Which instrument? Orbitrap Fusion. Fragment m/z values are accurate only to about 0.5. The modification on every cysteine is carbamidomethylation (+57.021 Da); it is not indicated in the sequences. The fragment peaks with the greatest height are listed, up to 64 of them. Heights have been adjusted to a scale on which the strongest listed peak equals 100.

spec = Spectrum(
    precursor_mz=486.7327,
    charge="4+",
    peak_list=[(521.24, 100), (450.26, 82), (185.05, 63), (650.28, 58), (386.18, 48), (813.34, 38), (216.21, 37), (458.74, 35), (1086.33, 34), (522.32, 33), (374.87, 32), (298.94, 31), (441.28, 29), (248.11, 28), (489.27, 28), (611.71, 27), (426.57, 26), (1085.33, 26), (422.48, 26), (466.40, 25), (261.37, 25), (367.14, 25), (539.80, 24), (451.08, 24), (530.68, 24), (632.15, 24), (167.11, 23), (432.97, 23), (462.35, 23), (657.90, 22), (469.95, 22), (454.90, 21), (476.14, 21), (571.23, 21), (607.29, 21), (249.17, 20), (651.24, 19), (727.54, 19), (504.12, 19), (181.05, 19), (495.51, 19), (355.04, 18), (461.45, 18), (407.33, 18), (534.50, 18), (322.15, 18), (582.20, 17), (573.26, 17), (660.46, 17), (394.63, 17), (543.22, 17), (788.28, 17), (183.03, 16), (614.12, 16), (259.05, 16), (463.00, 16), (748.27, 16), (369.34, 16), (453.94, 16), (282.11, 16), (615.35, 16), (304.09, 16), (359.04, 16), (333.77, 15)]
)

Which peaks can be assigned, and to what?
y_1-H2O = 167.11; y_1 = 185.05; b_2 = 216.21; y_2-H2O = 304.09; y_2 = 322.15; y_6 2+ = 407.33; y_3 = 450.26; y_3 iso1 = 451.08; b_8 2+ = 458.74; y_4 = 521.24; y_4 iso1 = 522.32; y_9 2+ = 543.22; y_10 2+ = 611.71; y_5 = 650.28; y_5 iso1 = 651.24; b_13 2+ = 748.27; y_6 = 813.34

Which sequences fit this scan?
SQQLQHHGSQYEAQHR[+10.0083] [99%]

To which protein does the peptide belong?
Suppressor of tumorigenicity 7 protein (ST7, Q9NRC1), residues 274 to 289.